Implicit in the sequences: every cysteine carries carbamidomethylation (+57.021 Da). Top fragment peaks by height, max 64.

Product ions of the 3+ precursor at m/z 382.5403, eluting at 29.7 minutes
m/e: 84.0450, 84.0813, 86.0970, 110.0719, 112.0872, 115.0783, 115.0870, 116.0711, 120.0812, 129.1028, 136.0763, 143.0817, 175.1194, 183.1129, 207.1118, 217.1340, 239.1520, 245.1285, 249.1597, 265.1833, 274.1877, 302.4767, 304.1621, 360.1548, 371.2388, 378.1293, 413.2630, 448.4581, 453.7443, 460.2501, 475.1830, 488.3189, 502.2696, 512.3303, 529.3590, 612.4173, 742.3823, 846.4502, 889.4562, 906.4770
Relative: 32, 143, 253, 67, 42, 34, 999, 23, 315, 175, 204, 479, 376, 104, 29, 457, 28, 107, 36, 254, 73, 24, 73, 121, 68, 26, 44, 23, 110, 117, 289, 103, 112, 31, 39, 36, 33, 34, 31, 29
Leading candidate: AAPFDDVRVR, probability 99%
Modified residues: none; Elemental formula: C50H80N16O15; Theoretical neutral mass: 1144.5989 Da; Error: +0.1 ppm; Bonds covered: 5 of 9; Measured neutral mass: 1144.599 Da; Residues whose order the peaks leave open: F4-D6, V7-R8
Ion assignments: 112.0872 = Imm-R-NH3, 115.0870 = a2, 120.0812 = Imm-F, 143.0817 = b2, 175.1194 = y1, 217.1340 = internal PF-CO, 245.1285 = internal PF, 265.1833 = y4++, 274.1877 = y2, 360.1548 = internal PFD, 378.1293 = internal FDD, 413.2630 = y3-NH3, 453.7443 = y7++, 475.1830 = internal PFDD, 502.2696 = y8++, 512.3303 = y4-NH3, 529.3590 = y4, 742.3823 = y6-NH3, 889.4562 = y7-NH3, 906.4770 = y7

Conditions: The biological material was derived from Microbacterium sp. Sample details: strain: HG3. Proteins were proteolysed with trypsin. Note that the instrument was Q Exactive HF.